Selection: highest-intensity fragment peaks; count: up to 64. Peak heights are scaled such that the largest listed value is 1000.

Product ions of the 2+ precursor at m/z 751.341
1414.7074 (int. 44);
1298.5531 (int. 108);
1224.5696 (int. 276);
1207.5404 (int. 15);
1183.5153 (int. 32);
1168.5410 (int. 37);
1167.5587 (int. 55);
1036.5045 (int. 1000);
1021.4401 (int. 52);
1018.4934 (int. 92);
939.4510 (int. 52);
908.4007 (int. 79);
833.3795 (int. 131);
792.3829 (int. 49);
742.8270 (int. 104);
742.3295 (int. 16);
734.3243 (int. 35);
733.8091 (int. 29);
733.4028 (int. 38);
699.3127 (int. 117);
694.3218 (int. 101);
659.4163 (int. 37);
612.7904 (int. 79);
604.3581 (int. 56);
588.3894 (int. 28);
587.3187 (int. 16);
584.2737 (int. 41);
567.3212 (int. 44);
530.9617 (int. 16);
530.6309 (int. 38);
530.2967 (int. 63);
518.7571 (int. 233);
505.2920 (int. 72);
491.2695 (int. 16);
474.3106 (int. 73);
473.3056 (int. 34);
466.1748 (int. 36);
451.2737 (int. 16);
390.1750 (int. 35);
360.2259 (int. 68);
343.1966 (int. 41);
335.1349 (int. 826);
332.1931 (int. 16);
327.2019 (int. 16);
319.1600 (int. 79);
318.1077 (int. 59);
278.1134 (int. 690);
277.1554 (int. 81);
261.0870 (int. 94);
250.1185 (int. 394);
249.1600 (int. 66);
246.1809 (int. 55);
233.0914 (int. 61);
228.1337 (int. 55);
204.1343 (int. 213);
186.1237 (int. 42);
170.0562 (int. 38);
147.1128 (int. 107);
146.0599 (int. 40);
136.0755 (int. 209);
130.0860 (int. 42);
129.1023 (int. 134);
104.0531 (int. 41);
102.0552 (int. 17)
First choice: NYGMPFSRTEDGK, 99%
Formula: C64H96N18O22S
Monoisotopic mass: 1500.6667 Da
Backbone bonds with an ion: 9 of 12
Source protein: Succinate dehydrogenase [ubiquinone] flavoprotein subunit, mitochondrial (SDHA, P31040)
Taxon: Homo sapiens
What each peak is: y9 = 1036.5045, b3 = 335.1349, b2 = 278.1134, a2 = 250.1185, y11 = 1224.5696, y9^2 = 518.7571, y2 = 204.1343, imm(Y) = 136.0755, y1-H2O = 129.1023, b11 = 1298.5531, y1 = 147.1128, parent-NH3^2 = 742.8270, y12^2 = 694.3218, b2-NH3 = 261.0870, y9-H2O = 1018.4934, y11^2 = 612.7904, y3 = 319.1600, b3-NH3 = 318.1077, y10 = 1167.5587, y8 = 939.4510, y7 = 792.3829, y1-NH3 = 130.0860, y2-H2O = 186.1237, y10^2 = 584.2737, imm(M) = 104.0531, b4 = 466.1748, b10 = 1183.5153, imm(E) = 102.0552, parent-H2O^2 = 742.3295, y11-NH3 = 1207.5404

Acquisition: The sample under study is from Homo sapiens. Recorded for this sample: method: Q Exactive, LC-MS/MS. The method of fragmentation was HCD.